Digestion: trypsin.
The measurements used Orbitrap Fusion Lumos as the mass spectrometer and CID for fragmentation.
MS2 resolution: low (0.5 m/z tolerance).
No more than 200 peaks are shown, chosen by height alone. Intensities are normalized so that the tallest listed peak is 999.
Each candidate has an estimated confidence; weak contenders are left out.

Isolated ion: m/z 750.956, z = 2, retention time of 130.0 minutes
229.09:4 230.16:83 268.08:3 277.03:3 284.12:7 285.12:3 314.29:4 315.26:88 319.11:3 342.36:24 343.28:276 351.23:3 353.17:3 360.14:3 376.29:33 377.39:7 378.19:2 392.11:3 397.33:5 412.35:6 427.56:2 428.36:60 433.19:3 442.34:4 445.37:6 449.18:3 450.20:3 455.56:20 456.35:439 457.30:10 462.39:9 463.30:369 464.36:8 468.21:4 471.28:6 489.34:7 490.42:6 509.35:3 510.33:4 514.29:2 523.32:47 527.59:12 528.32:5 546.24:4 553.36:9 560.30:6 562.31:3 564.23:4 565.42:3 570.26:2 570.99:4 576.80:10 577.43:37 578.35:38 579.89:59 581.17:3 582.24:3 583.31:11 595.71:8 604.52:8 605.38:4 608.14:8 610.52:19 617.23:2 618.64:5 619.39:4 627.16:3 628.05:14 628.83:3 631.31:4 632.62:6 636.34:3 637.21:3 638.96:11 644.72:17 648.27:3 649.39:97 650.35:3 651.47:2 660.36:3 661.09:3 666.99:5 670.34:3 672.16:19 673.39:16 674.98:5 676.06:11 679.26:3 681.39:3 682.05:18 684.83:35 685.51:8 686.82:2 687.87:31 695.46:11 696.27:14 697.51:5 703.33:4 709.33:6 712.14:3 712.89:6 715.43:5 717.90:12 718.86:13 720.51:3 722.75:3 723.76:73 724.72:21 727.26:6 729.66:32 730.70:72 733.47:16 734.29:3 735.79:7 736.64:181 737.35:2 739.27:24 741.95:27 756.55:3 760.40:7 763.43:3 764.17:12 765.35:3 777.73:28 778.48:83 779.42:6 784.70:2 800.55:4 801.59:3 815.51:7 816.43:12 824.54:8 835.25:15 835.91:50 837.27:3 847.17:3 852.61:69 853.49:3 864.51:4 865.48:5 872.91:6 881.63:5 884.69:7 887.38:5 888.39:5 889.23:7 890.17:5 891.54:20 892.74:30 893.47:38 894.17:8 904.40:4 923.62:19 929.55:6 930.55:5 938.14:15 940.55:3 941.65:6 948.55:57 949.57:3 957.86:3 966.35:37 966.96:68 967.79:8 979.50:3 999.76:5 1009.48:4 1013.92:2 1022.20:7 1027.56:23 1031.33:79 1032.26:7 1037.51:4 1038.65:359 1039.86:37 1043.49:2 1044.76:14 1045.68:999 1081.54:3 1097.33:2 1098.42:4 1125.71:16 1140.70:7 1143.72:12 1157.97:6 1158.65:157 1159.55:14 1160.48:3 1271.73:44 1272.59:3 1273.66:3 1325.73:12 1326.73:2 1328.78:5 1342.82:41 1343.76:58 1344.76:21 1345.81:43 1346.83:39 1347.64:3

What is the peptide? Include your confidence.
[+229.1629]-LLPGLEADSK[+229.1629]
ID confidence: secure

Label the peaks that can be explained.
315.26 a1; 343.28 b1; 376.29 y1; 377.39 y1 isotope; 428.36 a2; 456.35 b2; 457.30 b2 isotope; 463.30 y2; 464.36 y2 isotope; 523.32 y8++; 578.35 y3; 579.89 y9++; 649.39 y4; 650.35 y4 isotope; 741.95 prec-H2O++; 778.48 y5; 779.42 y5 isotope; 852.61 b6; 853.49 b6 isotope; 891.54 y6; 948.55 y7; 949.57 y7 isotope; 1027.56 y8-H2O; 1038.65 b8; 1045.68 y8; 1158.65 y9; 1159.55 y9 isotope